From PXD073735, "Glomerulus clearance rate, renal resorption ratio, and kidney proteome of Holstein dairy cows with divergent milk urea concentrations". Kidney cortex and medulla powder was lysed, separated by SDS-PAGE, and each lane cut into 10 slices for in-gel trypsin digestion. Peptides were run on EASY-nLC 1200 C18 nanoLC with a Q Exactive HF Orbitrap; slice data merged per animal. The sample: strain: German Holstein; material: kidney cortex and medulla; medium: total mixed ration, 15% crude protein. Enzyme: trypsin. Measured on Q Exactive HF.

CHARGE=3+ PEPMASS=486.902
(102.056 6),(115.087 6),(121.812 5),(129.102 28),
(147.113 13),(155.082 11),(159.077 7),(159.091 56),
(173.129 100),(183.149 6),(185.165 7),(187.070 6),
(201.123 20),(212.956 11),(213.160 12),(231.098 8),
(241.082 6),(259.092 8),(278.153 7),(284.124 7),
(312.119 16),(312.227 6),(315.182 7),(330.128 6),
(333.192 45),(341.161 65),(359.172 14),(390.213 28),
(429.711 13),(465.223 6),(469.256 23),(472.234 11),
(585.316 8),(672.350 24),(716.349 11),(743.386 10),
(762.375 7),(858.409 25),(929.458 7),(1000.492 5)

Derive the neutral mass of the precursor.
Taking the proton mass 1.00728 off the m/z and then multiplying by 3 gives 1457.684 Da.

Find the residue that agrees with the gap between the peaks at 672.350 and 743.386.
Taking the difference yields 71.036, in agreement with alanine (A), residue mass 71.037.

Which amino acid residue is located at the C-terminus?
Lysine, written K.

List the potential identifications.
SLEEAAN(deam)ASLGHMK
Reliability: secure

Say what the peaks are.
ion	m/z
immonium E	102.06
y1-H2O	129.10
y1	147.11
a2	173.13
b2	201.12
y2	278.15
internal EEA-H2O	312.12
internal EEA	330.13
y8²⁺	429.71
y9²⁺	465.22
y4	472.23
y5	585.32
y6	672.35
y7	743.39
y8	858.41
y9	929.46
y10	1000.49

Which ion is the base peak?
m/z 173.129 corresponds to a2, i.e. the first 2 residues (SL), charge 1+, minus CO.

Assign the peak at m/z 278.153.
m/z 278.153 is identified as y2, representing the last 2 residues (MK), charge 1+.

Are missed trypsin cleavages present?
None were missed.